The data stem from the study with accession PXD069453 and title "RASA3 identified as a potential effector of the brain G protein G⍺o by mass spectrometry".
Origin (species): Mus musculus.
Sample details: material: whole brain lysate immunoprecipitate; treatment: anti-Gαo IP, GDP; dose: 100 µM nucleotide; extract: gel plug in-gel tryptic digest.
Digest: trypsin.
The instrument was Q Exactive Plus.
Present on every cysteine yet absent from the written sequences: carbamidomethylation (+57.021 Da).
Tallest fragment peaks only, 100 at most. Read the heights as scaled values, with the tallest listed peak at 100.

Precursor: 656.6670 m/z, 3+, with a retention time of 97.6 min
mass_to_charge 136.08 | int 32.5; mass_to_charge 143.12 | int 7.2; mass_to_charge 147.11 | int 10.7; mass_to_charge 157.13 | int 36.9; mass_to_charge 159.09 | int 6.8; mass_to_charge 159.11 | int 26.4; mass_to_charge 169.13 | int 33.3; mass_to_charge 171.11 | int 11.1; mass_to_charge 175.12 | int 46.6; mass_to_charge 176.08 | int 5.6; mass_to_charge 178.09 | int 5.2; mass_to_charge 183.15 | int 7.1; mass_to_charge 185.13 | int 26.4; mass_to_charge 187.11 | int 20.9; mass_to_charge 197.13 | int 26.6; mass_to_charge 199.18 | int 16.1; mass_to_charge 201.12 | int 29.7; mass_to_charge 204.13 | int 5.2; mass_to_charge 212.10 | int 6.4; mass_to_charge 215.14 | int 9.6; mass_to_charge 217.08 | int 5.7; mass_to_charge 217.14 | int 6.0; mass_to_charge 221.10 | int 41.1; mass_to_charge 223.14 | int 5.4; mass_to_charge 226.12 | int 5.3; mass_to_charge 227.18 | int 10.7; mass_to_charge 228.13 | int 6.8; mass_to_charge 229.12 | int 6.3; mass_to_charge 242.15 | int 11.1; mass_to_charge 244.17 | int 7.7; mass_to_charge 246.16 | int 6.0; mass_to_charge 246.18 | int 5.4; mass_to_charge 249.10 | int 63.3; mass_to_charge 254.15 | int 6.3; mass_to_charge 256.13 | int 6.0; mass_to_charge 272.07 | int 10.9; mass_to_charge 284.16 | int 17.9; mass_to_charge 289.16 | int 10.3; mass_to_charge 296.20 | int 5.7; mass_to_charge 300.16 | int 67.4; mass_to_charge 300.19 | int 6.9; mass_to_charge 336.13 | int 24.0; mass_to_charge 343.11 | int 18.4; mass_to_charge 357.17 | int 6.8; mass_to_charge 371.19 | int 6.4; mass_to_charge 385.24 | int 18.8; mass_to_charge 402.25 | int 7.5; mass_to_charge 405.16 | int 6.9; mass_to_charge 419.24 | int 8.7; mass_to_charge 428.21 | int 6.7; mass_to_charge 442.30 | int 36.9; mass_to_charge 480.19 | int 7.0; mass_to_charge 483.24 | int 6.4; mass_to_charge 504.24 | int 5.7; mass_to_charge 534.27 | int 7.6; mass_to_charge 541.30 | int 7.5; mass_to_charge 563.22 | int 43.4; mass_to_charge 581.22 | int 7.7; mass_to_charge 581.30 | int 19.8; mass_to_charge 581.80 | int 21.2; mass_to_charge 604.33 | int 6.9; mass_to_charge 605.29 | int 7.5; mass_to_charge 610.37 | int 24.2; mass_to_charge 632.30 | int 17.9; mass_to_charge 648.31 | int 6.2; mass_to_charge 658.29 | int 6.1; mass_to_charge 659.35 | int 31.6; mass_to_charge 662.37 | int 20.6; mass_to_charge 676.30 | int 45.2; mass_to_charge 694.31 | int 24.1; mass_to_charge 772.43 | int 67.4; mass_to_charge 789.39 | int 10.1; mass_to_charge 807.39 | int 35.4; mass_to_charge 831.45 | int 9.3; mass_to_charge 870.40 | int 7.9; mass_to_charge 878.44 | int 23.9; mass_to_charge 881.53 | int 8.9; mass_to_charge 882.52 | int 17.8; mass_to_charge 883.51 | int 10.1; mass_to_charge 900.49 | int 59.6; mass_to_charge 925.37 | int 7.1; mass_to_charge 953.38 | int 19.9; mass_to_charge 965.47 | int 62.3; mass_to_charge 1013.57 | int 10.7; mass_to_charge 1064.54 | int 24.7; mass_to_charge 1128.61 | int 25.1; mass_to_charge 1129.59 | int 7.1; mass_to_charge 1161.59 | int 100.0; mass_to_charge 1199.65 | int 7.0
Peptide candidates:
1) [Gln->pyro-Glu]-QHSSGTLLPVSSEKDMIR (very strong)
Error: +0.5 ppm | Bond coverage: 13 of 17 | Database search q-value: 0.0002 | Protein: Exocyst complex component 1 (Exoc1, Q8R3S6) | Precursor neutral mass: 1966.979 Da | Residues whose order the peaks leave open: Q1-H2, S4-G5, S12-E13, M16-I17
Fragment assignments: 175.12 y1; 419.24 y3; 534.27 y4; 662.37 y5; 878.44 y7; 965.47 y8; 483.24 y8++; 1064.54 y9; 1161.59 y10; 581.30 y10++; 249.10 b2; 336.13 b3; 480.19 b5; 581.22 b6; 694.31 b7; 807.39 b8; 405.16 b4-H2O; 563.22 b6-H2O; 676.30 b7-H2O; 789.39 b8-H2O; 221.10 a2; 284.16 int(PVS); 371.19 int(PVSS); 385.24 int(GTLL); 581.80 y10++ iso1